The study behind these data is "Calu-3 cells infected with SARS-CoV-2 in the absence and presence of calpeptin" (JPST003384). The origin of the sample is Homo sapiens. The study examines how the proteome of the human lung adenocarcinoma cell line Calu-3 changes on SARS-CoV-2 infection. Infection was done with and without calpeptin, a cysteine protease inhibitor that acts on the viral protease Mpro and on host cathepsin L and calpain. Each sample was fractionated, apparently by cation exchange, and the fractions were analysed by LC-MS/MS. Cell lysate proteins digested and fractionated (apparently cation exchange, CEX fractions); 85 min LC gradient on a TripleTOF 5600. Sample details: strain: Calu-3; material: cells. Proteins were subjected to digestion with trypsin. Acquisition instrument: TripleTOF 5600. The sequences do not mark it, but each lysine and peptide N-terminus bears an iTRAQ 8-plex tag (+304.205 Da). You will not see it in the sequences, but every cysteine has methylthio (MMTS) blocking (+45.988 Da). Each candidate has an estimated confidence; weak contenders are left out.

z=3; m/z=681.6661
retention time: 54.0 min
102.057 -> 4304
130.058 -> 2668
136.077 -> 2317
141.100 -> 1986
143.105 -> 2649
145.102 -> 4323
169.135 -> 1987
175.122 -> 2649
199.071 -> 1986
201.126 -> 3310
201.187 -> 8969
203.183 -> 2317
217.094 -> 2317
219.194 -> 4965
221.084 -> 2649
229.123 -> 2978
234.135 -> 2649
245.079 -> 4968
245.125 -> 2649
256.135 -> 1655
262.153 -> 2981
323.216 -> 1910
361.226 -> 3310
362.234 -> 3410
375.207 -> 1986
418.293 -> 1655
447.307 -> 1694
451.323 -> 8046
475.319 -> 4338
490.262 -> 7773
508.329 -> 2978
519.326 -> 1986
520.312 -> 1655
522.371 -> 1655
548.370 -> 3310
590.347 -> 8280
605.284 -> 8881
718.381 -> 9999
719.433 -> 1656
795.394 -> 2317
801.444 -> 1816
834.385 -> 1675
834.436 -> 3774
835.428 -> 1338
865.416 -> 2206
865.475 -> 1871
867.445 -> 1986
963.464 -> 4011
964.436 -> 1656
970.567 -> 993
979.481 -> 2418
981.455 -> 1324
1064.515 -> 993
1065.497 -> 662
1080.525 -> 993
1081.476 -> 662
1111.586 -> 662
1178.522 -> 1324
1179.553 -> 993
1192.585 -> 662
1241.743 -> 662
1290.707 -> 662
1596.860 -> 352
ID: GLDEDETNFLDEVSR (0.99)
Mods: only the fixed ones
Backbone bonds with an ion: 11 of 14
From protein: PSME3-interacting protein (PSME3IP1, Q9GZU8)
Species: Homo sapiens
Stretches of unproven order: E4-E6, N8-F9
Peaks accounted for:
| m/z | ion |
|---|---|
| 718.381 | y6 |
| 605.284 | y5 |
| 590.347 | b3 |
| 490.262 | y4 |
| 475.319 | b2 |
| 102.057 | E immonium |
| 963.464 | b6 |
| 362.234 | b1 |
| 361.226 | y3 |
| 262.153 | y2 |
| 175.122 | y1 |
| 245.125 | y2-NH3 |
| 979.481 | y8 |
| 375.207 | internal-NFL |
| 1064.515 | b7 |
| 1080.525 | y9 |